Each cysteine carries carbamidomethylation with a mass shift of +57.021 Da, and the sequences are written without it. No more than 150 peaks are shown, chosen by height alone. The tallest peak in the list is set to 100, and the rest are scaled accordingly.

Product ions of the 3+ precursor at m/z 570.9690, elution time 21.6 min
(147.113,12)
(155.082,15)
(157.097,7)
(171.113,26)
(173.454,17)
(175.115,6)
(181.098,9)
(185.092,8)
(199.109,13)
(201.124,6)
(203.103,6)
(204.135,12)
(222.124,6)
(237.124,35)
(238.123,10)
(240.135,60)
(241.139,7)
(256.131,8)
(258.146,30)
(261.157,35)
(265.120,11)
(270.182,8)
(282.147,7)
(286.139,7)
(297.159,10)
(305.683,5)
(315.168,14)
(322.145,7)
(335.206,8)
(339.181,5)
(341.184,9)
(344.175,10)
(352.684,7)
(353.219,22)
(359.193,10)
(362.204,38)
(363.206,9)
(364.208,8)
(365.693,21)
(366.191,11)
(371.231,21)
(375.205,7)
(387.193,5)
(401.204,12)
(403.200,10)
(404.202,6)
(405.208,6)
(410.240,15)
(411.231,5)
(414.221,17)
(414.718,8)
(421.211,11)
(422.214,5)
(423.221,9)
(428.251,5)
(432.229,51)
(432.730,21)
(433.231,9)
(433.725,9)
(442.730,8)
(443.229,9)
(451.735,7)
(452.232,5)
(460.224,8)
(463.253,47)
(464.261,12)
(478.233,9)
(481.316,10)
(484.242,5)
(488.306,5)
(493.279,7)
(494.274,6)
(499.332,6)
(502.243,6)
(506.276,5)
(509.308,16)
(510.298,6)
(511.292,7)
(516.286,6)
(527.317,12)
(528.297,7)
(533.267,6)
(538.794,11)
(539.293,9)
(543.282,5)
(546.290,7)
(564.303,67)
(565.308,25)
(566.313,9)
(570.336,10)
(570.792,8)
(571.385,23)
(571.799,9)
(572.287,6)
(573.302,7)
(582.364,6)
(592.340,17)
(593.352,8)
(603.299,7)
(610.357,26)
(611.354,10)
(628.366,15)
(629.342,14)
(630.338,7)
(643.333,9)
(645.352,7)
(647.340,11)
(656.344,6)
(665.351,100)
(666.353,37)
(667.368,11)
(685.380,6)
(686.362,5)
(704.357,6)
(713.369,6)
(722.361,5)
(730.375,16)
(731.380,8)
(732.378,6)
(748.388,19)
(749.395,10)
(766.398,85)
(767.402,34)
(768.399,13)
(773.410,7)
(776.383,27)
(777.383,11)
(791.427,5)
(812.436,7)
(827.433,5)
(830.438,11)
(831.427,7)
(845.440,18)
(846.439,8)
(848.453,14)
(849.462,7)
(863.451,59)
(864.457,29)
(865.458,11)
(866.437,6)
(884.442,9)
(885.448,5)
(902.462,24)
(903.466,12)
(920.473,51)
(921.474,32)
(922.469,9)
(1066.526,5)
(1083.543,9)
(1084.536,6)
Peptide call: EKIGVTYGPTTTTTGGK
Certainty: confident
Theoretical neutral mass: 1709.8836 Da | Precursor mass error: +0.9 ppm | Bond coverage: 15 of 16 | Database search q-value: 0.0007 | Source protein: Protein RecA (recA, Q8RFY0) | Protein positions: 211-227 | Residues the ladder does not order: E1-K2
Ion assignments: 147.113 y1 | 155.082 int(GP) | 157.097 int(GV) | 171.113 int(IG) | 181.098 int(PT-H2O) | 185.092 int(TT-H2O) | 199.109 int(PT) | 201.124 int(VT) | 203.103 int(TT) | 204.135 y2 | 237.124 int(TY-CO) | 240.135 b2-H2O | 241.139 b2-H2O 13C | 256.131 int(GPT) | 258.146 b2 | 261.157 y3 | 265.120 int(TY) | 270.182 int(IGV) | 305.683 b6-H2O^2+ | 353.219 b3-H2O | 362.204 y4 | 363.206 y4 13C | 371.231 b3 | 401.204 int(PTTT) | 410.240 b4-H2O | 411.231 b4-NH3 | 421.211 int(GVTY) | 422.214 int(GVTY) 13C | 423.221 y9-H2O^2+ | 428.251 b4 | 432.229 y9^2+ | 432.730 y9^2+ 13C | 433.231 y9^2+ 13C2 | 451.735 y10-H2O^2+ | 463.253 y5 | 509.308 b5-H2O | 510.298 b5-NH3 | 527.317 b5 | 533.267 y11-H2O^2+ | 546.290 y6-H2O | 564.303 y6 | 565.308 y6 13C | 566.313 y6 13C2 | 603.299 int(PTTTTT) | 610.357 b6-H2O | 628.366 b6 | 647.340 y7-H2O | 665.351 y7 | 666.353 y7 13C | 748.388 y8-H2O | 749.395 y8-H2O 13C | 766.398 y8 | 767.402 y8 13C | 768.399 y8 13C2 | 791.427 b7 | 830.438 b8-H2O | 831.427 b8-NH3 | 845.440 y9-H2O | 846.439 y9-H2O 13C | 848.453 b8 | 849.462 b8 13C | 863.451 y9 | 864.457 y9 13C | 865.458 y9 13C2 | 902.462 y10-H2O | 903.466 y10-H2O 13C | 920.473 y10 | 921.474 y10 13C | 922.469 y10 13C2 | 1083.543 y11

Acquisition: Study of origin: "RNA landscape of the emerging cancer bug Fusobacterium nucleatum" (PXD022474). The sample was sourced from Fusobacterium nucleatum subsp. nucleatum ATCC 23726. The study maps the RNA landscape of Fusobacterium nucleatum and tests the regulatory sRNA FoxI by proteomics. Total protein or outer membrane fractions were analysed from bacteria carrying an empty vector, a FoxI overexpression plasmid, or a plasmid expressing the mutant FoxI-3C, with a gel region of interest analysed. Sample conditions: strain: ATCC 23726. Enzymatic digestion was performed using trypsin. Tandem mass spectra were obtained on Orbitrap Fusion by means of HCD fragmentation.